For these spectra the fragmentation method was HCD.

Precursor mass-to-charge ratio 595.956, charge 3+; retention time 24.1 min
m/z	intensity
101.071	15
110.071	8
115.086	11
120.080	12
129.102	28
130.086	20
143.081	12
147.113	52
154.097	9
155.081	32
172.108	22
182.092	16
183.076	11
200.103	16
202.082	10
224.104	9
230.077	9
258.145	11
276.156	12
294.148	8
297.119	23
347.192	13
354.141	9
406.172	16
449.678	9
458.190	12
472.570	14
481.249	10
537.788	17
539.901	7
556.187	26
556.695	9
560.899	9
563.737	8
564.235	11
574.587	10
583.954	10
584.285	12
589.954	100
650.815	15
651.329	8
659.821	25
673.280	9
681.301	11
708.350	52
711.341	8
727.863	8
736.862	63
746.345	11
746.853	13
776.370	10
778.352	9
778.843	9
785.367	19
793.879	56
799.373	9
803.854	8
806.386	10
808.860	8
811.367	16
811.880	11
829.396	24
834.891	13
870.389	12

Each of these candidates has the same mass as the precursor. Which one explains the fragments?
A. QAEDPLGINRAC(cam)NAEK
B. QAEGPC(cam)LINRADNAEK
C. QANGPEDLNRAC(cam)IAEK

QANGPEDLNRAC(cam)IAEK (C). The counts of b and y ions that match are 7 for A, 6 for B and 11 for C.

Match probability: 0.99
Peak annotations: a1+ = 101.071 | y1-H2O+ = 129.102 | y1-NH3+ = 130.086 | y1+ = 147.113 | internal GP = 155.081 | a2+ = 172.108 | b2-H2O+ = 182.092 | b2-NH3+ = 183.076 | b2+ = 200.103 | y2-H2O+ = 258.145 | y2+ = 276.156 | b3-NH3+ = 297.119 | y3+ = 347.192 | b4-NH3+ = 354.141 | y8++ = 481.249 | y9++ = 537.788 | p-H2O+++ = 589.954 | y11-H2O++ = 650.815 | y11++ = 659.821 | y12++ = 708.350 | b13-H2O++ = 711.341 | y13-H2O++ = 727.863 | y13++ = 736.862 | b14-H2O++ = 746.853 | y14-NH3++ = 785.367 | y14++ = 793.879 | b15-H2O++ = 811.367 | y15++ = 829.396